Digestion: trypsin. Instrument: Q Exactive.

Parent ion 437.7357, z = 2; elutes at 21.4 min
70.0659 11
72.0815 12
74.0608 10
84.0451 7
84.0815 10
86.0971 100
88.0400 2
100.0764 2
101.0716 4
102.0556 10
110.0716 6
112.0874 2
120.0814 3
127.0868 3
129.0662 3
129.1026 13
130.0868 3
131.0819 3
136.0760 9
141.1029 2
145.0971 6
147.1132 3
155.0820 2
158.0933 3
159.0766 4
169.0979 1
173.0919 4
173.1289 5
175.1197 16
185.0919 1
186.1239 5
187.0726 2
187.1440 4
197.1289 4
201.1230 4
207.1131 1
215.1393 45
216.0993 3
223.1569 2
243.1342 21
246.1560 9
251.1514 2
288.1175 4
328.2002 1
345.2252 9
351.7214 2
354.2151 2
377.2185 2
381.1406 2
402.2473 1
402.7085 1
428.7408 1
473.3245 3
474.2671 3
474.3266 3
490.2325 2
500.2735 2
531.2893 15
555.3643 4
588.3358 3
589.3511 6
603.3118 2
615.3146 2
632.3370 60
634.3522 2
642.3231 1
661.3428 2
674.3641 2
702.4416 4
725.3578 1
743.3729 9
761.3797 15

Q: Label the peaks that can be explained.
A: 175.1197 [y1+], 246.1560 [y2+], 345.2252 [y3+], 474.2671 [y4+], 531.2893 [y5+], 632.3370 [y6+], 761.3797 [y7+], 243.1342 [b2+], 158.0933 [y1-NH3+], 328.2002 [y3-NH3+], 615.3146 [y6-NH3+], 743.3729 [y7-H2O+], 215.1393 [a2+], 131.0819 [int(TG-CO)], 159.0766 [int(TG)], 187.0726 [int(GE)], 288.1175 [int(ETG)], 72.0815 [immonium V], 74.0608 [immonium T], 84.0451 [immonium E-H2O], 86.0971 [immonium L/I], 102.0556 [immonium E], 112.0874 [immonium R-NH3]

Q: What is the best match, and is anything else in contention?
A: LETGEVAR 99%

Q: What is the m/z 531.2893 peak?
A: Ion y5+ is the peak at m/z 531.2893: the last 5 residues (GEVAR), charge 1+.

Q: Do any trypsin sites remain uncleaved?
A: Missed cleavages: none.

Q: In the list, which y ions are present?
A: y1, y2, y3, y4, y5, y6 and y7.

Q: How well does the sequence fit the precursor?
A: The m/z should be 437.7351 in theory, so the error is +1.4 ppm.